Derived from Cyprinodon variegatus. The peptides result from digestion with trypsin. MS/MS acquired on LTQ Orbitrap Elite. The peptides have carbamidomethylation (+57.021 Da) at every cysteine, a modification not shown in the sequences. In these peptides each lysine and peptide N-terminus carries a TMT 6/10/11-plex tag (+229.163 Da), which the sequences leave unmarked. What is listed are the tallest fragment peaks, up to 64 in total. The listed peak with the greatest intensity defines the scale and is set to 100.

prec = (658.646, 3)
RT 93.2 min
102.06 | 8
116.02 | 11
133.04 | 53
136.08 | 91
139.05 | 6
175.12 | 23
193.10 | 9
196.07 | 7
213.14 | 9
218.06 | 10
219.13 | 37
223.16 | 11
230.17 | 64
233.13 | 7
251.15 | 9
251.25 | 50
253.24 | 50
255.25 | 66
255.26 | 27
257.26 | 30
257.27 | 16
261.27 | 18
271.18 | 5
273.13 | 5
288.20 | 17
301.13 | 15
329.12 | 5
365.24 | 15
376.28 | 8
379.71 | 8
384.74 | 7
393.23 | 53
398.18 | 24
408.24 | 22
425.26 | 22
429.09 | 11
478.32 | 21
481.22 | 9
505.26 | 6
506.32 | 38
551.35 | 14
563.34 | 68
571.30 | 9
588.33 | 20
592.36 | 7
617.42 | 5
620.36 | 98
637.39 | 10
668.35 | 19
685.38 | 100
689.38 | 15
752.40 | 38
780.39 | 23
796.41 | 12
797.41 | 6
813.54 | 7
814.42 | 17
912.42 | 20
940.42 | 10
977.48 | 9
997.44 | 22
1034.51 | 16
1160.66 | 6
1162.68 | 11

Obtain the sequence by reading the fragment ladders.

Converting the precursor at m/z 658.646 (3+) to neutral mass gives 1972.916 Da.

y ladder from the C-terminus, baseline water + proton = 19.018:
y1 175.12: +156.10 = R
y2 288.20: +113.08 = L/I
y3 425.26: +137.06 = H
y4 588.33: +163.07 = Y
y5 685.38: +97.05 = P
y6 814.42: +129.04 = E
y7 977.48: +163.06 = Y
y8 1034.51: +57.03 = G
Subtract the last y ion from the whole peptide (MH+): 939.41 = residues left unassigned

b series, read from the N-terminus, beginning at a proton (1.007):
b1 393.23: +392.22 = Y with the terminal +229.16
b2 506.32: +113.09 = L/I
b3 563.34: +57.02 = G
b4 620.36: +57.02 = G
b5 780.39: +160.03 = C(+57.02)
b6 940.42: +160.03 = C(+57.02)
b7 997.44: +57.02 = G

Record: peptide YIGGCCGYEPYHIR, matched; mass 1972.913 Da, calculated. Note that the steps do not separate L from I.

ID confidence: 99%
Ions assigned:
immonium E: 102.06
immonium C(cam): 133.04
immonium Y: 136.08
y1+: 175.12
y3++: 213.14
internal-GC: 218.06
internal-HI-CO: 223.16
whole tag: 230.17
internal-HI: 251.15
y2-NH3+: 271.18
internal-YH-CO: 273.13
y2+: 288.20
internal-YH: 301.13
a1+: 365.24
b1+: 393.23
internal-PYH: 398.18
y3-NH3+: 408.24
y3+: 425.26
a2+: 478.32
b2+: 506.32
b3+: 563.34
y4-NH3+: 571.30
y4+: 588.33
a4+: 592.36
b4+: 620.36
y5-NH3+: 668.35
y5+: 685.38
a5+: 752.40
b5+: 780.39
y6-H2O+: 796.41
y6+: 814.42
a6+: 912.42
b6+: 940.42
y7+: 977.48
b7+: 997.44
y8+: 1034.51